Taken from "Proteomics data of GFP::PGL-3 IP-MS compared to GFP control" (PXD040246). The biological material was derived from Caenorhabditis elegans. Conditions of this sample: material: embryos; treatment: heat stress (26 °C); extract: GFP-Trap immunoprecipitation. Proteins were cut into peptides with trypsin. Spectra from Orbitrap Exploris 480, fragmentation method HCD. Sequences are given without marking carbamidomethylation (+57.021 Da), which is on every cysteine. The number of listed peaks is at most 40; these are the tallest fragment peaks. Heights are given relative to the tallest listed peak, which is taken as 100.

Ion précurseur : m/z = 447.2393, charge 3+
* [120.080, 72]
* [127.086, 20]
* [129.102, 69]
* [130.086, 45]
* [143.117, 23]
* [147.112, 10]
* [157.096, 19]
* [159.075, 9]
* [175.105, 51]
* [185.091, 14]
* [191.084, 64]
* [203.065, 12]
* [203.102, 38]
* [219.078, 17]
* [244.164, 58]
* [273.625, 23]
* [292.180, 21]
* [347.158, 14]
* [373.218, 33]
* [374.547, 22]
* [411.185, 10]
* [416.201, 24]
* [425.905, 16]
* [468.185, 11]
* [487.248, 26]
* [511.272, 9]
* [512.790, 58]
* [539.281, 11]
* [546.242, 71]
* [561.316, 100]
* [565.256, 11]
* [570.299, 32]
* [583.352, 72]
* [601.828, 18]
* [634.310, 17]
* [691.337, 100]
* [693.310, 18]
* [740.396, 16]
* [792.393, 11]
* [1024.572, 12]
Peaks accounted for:
  373.218 y_3
  583.352 y_5
  292.180 y_5++
  1024.572 y_9
  512.790 y_9++
  561.316 y_10++
  374.547 y_10+++
  219.078 b_2
  565.256 b_6-CH4SO
  191.084 a_2
  425.905 precursor-CH4SO+++
  411.185 internal PPSE
  539.281 internal PPSEK
Peptide call: M(+15.99)APPSEKPLPTR
Confidence in the match: fairly high, 90%
Close rivals: nothing close
Elemental formula: C58H98N16O18S; Calculated monoisotopic mass: 1338.6966 Da; Mass error: -0.4 ppm; Intensity explained: 35%; Backbone bonds with an ion: 4 of 11; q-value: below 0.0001; Protein: Kinesin-like protein (KLP-7, Q8MYB5); Location: 188-199; Neutral mass: 1338.696 Da